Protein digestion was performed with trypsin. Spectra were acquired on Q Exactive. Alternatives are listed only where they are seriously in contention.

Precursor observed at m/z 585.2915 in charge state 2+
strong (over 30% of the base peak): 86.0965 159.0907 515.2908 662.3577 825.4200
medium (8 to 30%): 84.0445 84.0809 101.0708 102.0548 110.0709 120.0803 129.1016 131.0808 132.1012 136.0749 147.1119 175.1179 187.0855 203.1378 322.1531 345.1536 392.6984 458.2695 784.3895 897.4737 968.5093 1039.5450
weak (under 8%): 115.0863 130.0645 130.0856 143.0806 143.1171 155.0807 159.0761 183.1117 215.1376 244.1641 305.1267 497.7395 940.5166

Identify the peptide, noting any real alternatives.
{"SAWYFGPVSR": "very strong"}

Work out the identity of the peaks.
m/z 159.09: imm. W
m/z 662.36: y6
m/z 825.42: y7
m/z 515.29: y5
m/z 136.07: imm. Y
m/z 120.08: imm. F
m/z 345.15: b3
m/z 131.08: a2
m/z 175.12: y1
m/z 458.27: y4
m/z 159.08: b2
m/z 497.74: y8-17^2
m/z 155.08: int GP

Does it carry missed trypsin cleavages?
Zero.